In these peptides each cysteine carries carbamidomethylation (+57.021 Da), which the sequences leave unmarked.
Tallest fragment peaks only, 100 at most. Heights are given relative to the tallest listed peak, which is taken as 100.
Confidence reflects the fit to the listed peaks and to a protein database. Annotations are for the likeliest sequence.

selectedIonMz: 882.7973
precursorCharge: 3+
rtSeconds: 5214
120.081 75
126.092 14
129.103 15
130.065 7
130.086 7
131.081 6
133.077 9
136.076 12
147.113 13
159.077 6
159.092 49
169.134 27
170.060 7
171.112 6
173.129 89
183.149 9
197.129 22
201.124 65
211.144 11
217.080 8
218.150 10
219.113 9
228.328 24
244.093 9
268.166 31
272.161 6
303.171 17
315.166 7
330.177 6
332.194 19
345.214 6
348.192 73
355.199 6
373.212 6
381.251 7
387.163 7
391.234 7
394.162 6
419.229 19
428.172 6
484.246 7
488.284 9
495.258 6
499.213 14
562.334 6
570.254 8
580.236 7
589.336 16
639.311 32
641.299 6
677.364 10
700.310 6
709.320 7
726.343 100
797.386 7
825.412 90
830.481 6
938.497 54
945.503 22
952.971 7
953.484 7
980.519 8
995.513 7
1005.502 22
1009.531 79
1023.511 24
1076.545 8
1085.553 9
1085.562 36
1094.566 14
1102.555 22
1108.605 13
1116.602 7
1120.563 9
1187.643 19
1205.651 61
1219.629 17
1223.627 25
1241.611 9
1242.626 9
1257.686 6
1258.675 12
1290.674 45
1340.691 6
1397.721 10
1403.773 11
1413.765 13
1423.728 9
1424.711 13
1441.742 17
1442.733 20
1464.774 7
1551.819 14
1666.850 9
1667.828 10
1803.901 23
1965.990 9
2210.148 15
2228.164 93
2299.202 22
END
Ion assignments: 147.113 [y_1+ +K]; 218.150 [y_2+ +A]; 332.194 [y_3+ +N]; 495.258 [y_4+ +Y]; 639.311 [y_6+ +SG]; 726.343 [y_7+ +S]; 825.412 [y_8+ +V]; 938.497 [y_9+ +I]; 1009.531 [y_10+ +A]; 1108.605 [y_11+ +V]; 1205.651 [y_12+ +P]; 1464.774 [y_15+ +TGT]; 1551.819 [y_16+ +S]; 1803.901 [y_18+ +HD]; 952.971 [y_19++ +T]; 2228.164 [y_22+ +PII]; 2299.202 [y_23+ +A]; 1223.627 [y_24++ +F]; 201.124 [b_2+ +SL]; 348.192 [b_3+ +F]; 419.229 [b_4+ +A]; 1340.691 [b_13+]; 1441.742 [b_14+ +T]; 129.103 [y_1-H2O+]; 130.086 [y_1-NH3+]; 315.166 [y_3-NH3+]; 709.320 [y_7-NH3+]; 1187.643 [y_12-H2O+]; 2210.148 [y_22-H2O+]; 1423.728 [b_14-H2O+]; 173.129 [a_2+]; 391.234 [a_4+]; 131.081 [internal-TG-CO]; 159.077 [internal-TG]; 169.134 [internal-PV-CO]; 171.112 [internal-VA]; 183.149 [internal-PI-CO]; 197.129 [internal-PV]; 211.144 [internal-PI]; 219.113 [internal-FA]; 268.166 [internal-PVA]; 355.199 [internal-GTPV]; 381.251 [internal-PVAI]; 562.334 [internal-PIITH]; 677.364 [internal-PIITHD]; 120.081 [Imm-F]; 136.076 [Imm-Y]; 1442.733 [b_14+ 13C]
ID: SLFAPIITHDSTGTPVAIVSSGYNAK - 99%
Mods: none
Elemental formula: C119H188N30O38
Calculated monoisotopic mass: 2645.3701 Da
Intensity explained: 67%
Cleavages seen: 19 of 25
Protein: PilC2 (pilC2, B6SE68)
Organism: Kingella kingae
Order taken from the database: S1-L2, P5-I7, H9-D10, T12-G13, S21-G22

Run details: Taxon: Kingella kingae PYKK081. Experimental condition: strain: KK03; genotype: wild type; material: purified type IV pili; medium: chocolate agar. The proteins had been digested by trypsin. The mass spectrometer used for acquisition was Orbitrap Exploris 480.